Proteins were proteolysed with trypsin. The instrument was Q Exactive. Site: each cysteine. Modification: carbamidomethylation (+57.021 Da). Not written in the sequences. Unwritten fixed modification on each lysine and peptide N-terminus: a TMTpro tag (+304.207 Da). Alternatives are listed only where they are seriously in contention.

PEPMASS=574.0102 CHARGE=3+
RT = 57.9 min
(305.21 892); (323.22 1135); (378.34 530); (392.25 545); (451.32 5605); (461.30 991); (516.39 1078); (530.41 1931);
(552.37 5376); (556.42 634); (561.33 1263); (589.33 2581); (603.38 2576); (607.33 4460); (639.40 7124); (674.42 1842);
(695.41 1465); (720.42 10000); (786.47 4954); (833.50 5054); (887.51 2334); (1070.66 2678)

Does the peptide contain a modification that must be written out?
No reportable modification.

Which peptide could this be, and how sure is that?
SQSLLTFSTK
Chance of being right: 99%

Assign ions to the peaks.
720.42 -> b4 | 639.40 -> y3 | 451.32 -> y1 | 552.37 -> y2 | 833.50 -> b5 | 786.47 -> y4 | 607.33 -> b3 | 589.33 -> b3-H2O | 887.51 -> y5 | 305.21 -> whole tag | 392.25 -> b1

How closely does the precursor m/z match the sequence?
The calculated m/z comes out at 574.0094, for an error of +1.4 ppm.